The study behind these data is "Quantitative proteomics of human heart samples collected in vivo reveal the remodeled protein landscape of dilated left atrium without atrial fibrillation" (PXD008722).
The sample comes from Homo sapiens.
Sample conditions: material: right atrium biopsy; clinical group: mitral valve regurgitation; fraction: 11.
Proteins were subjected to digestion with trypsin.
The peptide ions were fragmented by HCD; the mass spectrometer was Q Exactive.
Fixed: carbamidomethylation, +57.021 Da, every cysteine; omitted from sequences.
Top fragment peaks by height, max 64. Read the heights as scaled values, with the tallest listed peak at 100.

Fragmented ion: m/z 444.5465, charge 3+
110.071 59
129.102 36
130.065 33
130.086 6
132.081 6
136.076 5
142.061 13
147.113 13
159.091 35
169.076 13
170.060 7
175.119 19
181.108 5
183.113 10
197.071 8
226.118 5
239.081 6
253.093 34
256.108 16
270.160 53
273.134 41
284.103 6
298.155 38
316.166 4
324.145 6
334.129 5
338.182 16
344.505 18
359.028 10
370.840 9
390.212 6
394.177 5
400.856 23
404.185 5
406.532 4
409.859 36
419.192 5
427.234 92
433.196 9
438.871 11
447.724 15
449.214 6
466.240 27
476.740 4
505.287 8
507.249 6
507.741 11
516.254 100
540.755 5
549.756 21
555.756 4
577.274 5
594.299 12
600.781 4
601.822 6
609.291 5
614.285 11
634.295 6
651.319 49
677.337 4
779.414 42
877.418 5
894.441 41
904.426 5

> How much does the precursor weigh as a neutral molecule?
Multiplying (m/z − 1.00728) by 3 gives a neutral mass of 1330.618 Da.

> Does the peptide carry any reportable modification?
The answer is no.

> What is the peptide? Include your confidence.
NWHDKGQQYR
How sure: confident
Alternatives: none close

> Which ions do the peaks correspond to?
imm(H): 110.07
imm(Y): 136.08
imm(W): 159.09
y1: 175.12
int(HD): 253.09
a2: 273.13
b2-NH3: 284.10
int(WH): 324.15
y2: 338.18
y8+++: 344.51
y6++: 390.21
y9+++: 406.53
parent-NH3+++: 438.87
y7++: 447.72
y3-NH3: 449.21
y3: 466.24
y8-H2O++: 507.25
y8-NH3++: 507.74
y8++: 516.25
y4-NH3: 577.27
y4: 594.30
y9-NH3++: 600.78
y9++: 609.29
y5-NH3: 634.30
y5: 651.32
y6: 779.41
y7-NH3: 877.42
y7: 894.44